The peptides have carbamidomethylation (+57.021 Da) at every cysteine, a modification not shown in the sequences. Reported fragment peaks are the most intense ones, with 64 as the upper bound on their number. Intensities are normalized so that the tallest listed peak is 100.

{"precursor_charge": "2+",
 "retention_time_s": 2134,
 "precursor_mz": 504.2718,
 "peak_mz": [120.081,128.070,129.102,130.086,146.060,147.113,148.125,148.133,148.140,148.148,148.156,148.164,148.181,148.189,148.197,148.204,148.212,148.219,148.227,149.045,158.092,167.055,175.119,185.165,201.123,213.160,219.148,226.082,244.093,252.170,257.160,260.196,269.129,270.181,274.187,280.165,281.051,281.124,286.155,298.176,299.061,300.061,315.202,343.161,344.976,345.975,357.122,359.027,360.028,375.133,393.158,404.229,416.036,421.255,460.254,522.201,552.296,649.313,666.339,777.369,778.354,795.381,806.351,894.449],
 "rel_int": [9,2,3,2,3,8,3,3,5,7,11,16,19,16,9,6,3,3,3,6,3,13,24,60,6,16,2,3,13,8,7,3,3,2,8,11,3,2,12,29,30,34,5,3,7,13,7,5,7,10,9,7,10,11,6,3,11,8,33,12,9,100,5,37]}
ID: IVENMFVR
Conf.: 0.99
Monoisotopic mass: 1006.5270 Da; Explained intensity: 54%; Cleavages seen: 7 of 7; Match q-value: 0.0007; Order not shown by the fragments: none
Peak annotations:
- 175.12: y1
- 274.19: y2
- 421.26: y3
- 552.30: y4
- 666.34: y5
- 795.38: y6
- 894.45: y7
- 213.16: b2
- 158.09: y1-NH3
- 257.16: y2-NH3
- 404.23: y3-NH3
- 649.31: y5-NH3
- 777.37: y6-H2O
- 778.35: y6-NH3
- 185.17: a2
- 226.08: internal EN-H2O
- 244.09: internal EN
- 343.16: internal VEN
- 357.12: internal ENM-H2O
- 375.13: internal ENM
- 393.16: internal NMF
- 522.20: internal ENMF
- 120.08: immonium F

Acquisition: Cleavage enzyme: trypsin. Spectrometer: Orbitrap Fusion.